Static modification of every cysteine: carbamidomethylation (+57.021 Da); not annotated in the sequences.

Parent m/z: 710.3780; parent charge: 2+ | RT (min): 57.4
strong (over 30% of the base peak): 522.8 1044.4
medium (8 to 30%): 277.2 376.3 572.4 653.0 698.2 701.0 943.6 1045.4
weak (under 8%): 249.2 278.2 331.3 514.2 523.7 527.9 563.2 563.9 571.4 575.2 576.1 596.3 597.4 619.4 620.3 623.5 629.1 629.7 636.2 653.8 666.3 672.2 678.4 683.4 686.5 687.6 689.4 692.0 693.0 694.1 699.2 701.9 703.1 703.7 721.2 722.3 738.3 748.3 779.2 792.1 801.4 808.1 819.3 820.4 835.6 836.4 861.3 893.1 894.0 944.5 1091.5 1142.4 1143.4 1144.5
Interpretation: YLVPQAETNSGIK [99%]
Modified residues: none | Chemical formula: C63H102N16O21 | Monoisotopic mass: 1418.7405 Da | Error: +0.6 ppm | Explained intensity: 60% | Backbone bonds with an ion: 5 of 12 | Measured neutral mass: 1418.741 Da | Stretches of unproven order: Y1-L2, P4-Q5, T8-K13
Ions assigned: 249.2 = a2, 277.2 = b2, 376.3 = b3, 522.8 = y10(2+), 572.4 = y11(2+), 619.4 = y6, 701.0 = prec-H2O(2+), 748.3 = y7, 819.3 = y8, 820.4 = y8 isotope, 1044.4 = y10, 1045.4 = y10 isotope, 1142.4 = b11-H2O

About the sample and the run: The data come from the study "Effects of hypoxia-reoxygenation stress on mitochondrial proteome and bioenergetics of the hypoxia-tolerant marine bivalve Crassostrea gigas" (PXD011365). The sample is from Magallana gigas. Recorded for this sample: material: gill mitochondria; extract: phosphoprotein-enriched mitochondrial proteins. The peptides result from digestion with trypsin. The fragmentation method was CID. Fragment m/z values are accurate only to about 0.5.